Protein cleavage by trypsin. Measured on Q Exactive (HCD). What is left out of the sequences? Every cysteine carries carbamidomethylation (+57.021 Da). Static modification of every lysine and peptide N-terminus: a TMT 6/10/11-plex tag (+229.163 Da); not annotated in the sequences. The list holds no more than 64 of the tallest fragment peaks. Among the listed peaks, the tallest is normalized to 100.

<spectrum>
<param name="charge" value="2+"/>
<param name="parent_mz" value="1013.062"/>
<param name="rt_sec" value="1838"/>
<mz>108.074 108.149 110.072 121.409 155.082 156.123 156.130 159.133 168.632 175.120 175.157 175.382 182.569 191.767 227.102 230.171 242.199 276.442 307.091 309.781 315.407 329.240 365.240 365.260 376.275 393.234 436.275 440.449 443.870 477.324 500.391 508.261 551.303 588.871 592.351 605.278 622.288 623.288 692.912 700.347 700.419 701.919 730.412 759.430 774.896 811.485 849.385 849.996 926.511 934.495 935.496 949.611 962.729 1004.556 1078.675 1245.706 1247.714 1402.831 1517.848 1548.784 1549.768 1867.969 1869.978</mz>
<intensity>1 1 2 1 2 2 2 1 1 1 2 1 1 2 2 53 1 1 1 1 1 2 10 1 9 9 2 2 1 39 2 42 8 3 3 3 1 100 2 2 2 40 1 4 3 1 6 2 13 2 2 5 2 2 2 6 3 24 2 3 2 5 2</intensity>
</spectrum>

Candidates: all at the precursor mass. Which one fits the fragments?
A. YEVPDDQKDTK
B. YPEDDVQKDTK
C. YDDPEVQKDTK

C - YDDPEVQKDTK. Matching the b and y ions to the spectrum gives 7 for A, 9 for B and 15 for C.

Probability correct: 99%
Fragment matches:
int(PE) 227.102
whole tag 230.171
a1 365.240
y1 376.275
b1 393.234
y2 477.324
b2 508.261
y6^2+ 588.871
y3 592.351
b3-18 605.278
b3 623.288
y8-18^2+ 692.912
int(VQKD) 700.419
y8^2+ 701.919
y9^2+ 759.430
b9^2+ 774.896
int(PEVQK) 811.485
b5 849.385
int(PEVQKD) 926.511
y4 949.611
precursor-17^2+ 1004.556
y8 1402.831
y9 1517.848
b9 1548.784